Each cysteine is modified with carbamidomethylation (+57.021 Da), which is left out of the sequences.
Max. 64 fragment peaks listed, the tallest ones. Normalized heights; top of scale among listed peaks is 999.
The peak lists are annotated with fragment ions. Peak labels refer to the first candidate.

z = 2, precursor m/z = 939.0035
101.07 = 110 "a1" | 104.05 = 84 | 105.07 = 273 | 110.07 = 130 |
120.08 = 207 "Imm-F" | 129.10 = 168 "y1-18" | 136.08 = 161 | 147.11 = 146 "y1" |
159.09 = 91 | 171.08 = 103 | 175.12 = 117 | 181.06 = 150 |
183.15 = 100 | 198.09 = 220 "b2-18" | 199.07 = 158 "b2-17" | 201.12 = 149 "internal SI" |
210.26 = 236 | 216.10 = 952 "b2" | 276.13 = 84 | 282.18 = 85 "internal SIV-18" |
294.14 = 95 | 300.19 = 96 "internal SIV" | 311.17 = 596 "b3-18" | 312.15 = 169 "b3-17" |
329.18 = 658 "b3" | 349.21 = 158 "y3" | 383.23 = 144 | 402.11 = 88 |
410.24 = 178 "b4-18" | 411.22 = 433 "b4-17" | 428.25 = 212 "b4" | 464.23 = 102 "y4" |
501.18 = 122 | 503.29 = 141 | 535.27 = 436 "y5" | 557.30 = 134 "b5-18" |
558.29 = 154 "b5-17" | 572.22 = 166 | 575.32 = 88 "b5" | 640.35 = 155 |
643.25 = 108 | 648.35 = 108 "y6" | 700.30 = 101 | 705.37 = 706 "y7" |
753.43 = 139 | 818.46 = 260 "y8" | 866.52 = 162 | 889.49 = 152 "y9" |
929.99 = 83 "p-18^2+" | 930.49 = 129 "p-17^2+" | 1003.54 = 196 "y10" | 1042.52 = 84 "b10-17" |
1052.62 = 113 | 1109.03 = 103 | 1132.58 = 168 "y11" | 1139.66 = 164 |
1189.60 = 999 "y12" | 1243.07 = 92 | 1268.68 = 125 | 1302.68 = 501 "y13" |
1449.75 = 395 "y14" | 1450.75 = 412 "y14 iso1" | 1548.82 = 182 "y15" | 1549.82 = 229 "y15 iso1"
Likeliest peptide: QSIVFLGENAIGIADTTK
How sure: near certain
Elemental formula: C83H137N21O28 | Calculated monoisotopic mass: 1875.9942 Da | Error: -0.9 ppm | Matched intensity: 74% | Bonds covered: 15 of 17 | Source protein: Uncharacterized protein LOC116298347 (LOC116298347, A0A6P8I421) | Measured neutral mass: 1875.992 Da | Stretches of unproven order: Q1-S2

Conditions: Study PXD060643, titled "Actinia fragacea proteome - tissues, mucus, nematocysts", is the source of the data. The sample comes from Actinia fragacea. Sample conditions: material: nematocysts; extract: SDT buffer protein extract, trypsin digest. Digested with trypsin. Measurements were performed with Q Exactive HF as the instrument.